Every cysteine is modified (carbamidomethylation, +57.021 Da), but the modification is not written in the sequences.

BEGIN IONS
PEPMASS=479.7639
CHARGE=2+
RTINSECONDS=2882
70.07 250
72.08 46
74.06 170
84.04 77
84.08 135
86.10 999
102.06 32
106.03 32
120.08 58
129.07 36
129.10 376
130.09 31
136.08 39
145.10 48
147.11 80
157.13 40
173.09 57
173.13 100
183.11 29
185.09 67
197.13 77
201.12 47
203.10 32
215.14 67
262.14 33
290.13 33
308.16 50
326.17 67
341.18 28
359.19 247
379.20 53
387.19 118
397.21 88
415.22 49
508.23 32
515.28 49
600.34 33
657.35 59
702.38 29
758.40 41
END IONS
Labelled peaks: 147.11 y1 +K, 262.14 y2 +D, 657.35 y7, 758.40 y8 +T, 201.12 b2 +LS, 359.19 b4 +TG, 600.34 b7 +GAL, 129.10 y1-H2O, 130.09 y1-NH3, 183.11 b2-H2O, 341.18 b4-H2O, 173.13 a2, 129.07 internal GA, 326.17 internal LPD, 397.21 internal ALPD, 70.07 P immonium, 74.06 T immonium, 84.08 K-NH3 immonium, 86.10 L/I immonium
Interpretation: LSTGGALPDK (99%)
Modifications: none
Share of listed intensity explained: 72%
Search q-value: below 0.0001
Protein match: Elastase 3 like isoform X1 (ela3l, A0A8M9QDY3)
Location: 163-172
Species: Danio rerio
Precursor neutral mass: 957.513 Da
Order not shown by the fragments: L1-S2, G5-L7

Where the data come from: Biological source: Danio rerio. Sample details: material: whole larvae; time: 6 days post fertilization. Proteolytic enzyme: trypsin. Spectra were acquired on Q Exactive.